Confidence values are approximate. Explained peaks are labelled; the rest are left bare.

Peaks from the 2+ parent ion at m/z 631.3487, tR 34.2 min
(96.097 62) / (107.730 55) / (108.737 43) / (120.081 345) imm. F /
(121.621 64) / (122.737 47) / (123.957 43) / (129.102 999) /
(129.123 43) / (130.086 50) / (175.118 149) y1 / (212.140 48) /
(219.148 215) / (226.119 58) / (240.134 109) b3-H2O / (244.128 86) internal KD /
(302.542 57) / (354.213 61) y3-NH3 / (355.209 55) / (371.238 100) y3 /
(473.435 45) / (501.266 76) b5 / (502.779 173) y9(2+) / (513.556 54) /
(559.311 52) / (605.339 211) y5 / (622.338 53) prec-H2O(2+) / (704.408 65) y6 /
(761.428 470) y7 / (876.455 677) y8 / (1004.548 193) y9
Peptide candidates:
* GSIKDGVSFPVR: confident
Mods: none | Precursor error: +0.2 ppm | Intensity explained: 58% | Bonds covered: 7 of 11 | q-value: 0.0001 | Organism: Aspergillus brasiliensis | Precursor neutral mass: 1260.683 Da

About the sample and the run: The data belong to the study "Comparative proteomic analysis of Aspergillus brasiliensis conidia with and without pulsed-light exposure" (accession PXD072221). Origin (species): Aspergillus brasiliensis CBS 101740. Shotgun proteomics compared Aspergillus brasiliensis conidia exposed to a high-fluence pulsed-light treatment (xenon lamp) with untreated conidia, to assess molecular alterations such as oxidative damage. Four biological replicates per condition, label-free. Experimental condition: strain: CBS 101740; material: conidia; treatment: pulsed light; dose: 1.24 J/cm2. The peptides come from proteins digested with trypsin. Analysis was carried out on Q Exactive HF.